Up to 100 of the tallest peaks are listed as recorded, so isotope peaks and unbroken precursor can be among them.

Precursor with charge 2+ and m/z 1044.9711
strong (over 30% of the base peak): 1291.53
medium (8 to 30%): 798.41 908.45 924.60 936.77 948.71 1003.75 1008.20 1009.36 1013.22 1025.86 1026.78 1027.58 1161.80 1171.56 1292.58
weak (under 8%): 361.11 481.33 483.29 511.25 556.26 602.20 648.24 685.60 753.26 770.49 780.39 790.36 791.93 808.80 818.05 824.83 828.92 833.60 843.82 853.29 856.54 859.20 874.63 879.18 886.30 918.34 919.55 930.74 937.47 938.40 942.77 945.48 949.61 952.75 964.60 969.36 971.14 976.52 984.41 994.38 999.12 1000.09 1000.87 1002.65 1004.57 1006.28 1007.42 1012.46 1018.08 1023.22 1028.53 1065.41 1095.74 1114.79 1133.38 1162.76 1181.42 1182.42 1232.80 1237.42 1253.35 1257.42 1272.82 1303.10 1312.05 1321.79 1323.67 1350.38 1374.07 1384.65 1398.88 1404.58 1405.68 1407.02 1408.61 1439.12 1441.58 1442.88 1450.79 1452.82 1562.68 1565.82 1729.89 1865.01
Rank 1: TDPIEEIPEFGAAADGDADR
Estimated confidence: 99%
Also possible: none
Mods: none
From protein: phosphoglucomutase (alpha-D-glucose-1,6-bisphosphate-dependent) (KP509_27G009600, A0A8T2RF79)
Observed mass: 2087.928 Da
Matched peaks: 1291.53 is y13; 1292.58 is y13+i; 798.41 is b7; 936.77 is y18²⁺; 1171.56 is b10; 918.34 is y10; 780.39 is b7-H2O; 1441.58 is b14; 361.11 is y3; 790.36 is y8; 648.24 is y6; 556.26 is b5; 1404.58 is y14; 1065.41 is y11; 770.49 is a7

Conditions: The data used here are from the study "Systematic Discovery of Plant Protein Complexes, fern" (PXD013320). The sample derives from Ceratopteris richardii. Sample conditions: run type: fraction series; material: frond extract; extract: native extract, size exclusion chromatography. enzyme=trypsin. Note that the instrument was Orbitrap Fusion. MS2 resolution: low (0.5 m/z tolerance).